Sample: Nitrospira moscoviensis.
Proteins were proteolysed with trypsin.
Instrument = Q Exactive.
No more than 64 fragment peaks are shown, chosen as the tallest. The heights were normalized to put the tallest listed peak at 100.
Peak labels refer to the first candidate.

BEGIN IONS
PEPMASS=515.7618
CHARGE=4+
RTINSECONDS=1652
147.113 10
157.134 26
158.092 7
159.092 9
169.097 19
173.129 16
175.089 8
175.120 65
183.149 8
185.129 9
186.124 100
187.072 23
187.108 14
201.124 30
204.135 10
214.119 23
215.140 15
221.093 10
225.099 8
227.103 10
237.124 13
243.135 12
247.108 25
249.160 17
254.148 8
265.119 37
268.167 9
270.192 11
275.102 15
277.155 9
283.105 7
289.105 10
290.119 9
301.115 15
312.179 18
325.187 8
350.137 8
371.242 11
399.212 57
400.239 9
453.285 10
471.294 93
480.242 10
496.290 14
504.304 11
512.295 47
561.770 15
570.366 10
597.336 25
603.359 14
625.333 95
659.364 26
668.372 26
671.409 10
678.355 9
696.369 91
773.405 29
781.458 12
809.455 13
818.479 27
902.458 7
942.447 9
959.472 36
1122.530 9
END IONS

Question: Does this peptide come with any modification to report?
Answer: No modification to report.

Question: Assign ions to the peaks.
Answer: 157.134 (AI-CO internal) | 158.092 (y1-NH3) | 173.129 (IS-CO internal) | 175.120 (y1) | 185.129 (AI internal) | 187.072 (GE internal) | 201.124 (IS internal) | 215.140 (IE-CO internal) | 221.093 (YG internal) | 225.099 (SH internal) | 227.103 (EP internal) | 243.135 (IE internal) | 270.192 (b2) | 283.105 (GEN-H2O internal) | 301.115 (GEN internal) | 312.179 (y2) | 350.137 (EYG internal) | 371.242 (a3) | 399.212 (y3) | 480.242 (y8^2+) | 496.290 (b4) | 512.295 (y4) | 561.770 (y9^2+) | 597.336 (a5) | 625.333 (b5) | 659.364 (y5) | 668.372 (a6) | 678.355 (b6-H2O) | 696.369 (b6) | 773.405 (y6) | 781.458 (a7) | 809.455 (b7) | 902.458 (y7) | 942.447 (y8-NH3) | 959.472 (y8) | 1122.530 (y9)

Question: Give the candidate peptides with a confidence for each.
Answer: RIEPEAIEYGENFISHR (99%)

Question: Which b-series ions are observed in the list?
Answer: b2, b4, b5, b6 and b7.

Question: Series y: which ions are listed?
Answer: y1, y2, y3, y4, y5, y6, y7, y8 and y9.

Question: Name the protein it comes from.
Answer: Putative Nitrite oxidoreductase, alpha subunit (NITMOv2_4033, A0A0K2GIJ5), residues 828 to 844 (other genes whose proteins hold it: 4).

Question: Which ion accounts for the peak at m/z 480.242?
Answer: What appears at m/z 480.242 is y8^2+, namely the last 8 residues (GENFISHR), charge 2+.